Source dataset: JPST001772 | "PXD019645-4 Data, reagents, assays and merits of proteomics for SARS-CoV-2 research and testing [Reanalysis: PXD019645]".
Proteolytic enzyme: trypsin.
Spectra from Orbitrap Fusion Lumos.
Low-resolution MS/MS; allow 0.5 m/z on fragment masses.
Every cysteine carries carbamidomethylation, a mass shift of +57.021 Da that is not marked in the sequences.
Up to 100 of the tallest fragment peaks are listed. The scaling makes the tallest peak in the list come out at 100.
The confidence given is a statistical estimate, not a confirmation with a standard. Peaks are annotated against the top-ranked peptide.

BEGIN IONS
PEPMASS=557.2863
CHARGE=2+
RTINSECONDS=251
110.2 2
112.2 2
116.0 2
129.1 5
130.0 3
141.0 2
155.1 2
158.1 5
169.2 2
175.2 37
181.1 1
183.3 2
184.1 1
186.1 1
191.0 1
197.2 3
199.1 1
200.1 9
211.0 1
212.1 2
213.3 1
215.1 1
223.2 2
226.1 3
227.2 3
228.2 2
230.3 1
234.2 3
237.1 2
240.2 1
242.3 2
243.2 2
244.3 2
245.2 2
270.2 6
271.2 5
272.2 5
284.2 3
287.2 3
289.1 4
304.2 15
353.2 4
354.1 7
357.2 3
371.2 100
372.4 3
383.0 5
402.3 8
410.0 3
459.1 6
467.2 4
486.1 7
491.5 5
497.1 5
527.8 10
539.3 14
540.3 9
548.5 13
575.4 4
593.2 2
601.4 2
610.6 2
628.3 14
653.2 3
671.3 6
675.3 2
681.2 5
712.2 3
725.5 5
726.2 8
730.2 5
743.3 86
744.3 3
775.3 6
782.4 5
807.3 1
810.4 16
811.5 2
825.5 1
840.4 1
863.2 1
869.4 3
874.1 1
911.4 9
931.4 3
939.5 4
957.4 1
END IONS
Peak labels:
175.2 → y1
371.2 → y3
628.3 → b5
743.3 → b6
939.5 → b8
158.1 → y1-17
353.2 → y3-18
712.2 → y6-18
869.4 → y7-17
726.2 → b6-17
200.1 → a2
911.4 → a8
548.5 → p-18^2
744.3 → b6+i
Best match: NIREDDPVR
Posterior probability: 0.99
Precursor mass error: +0.5 ppm | Intensity explained: 53% | Bond coverage: 3 of 8 | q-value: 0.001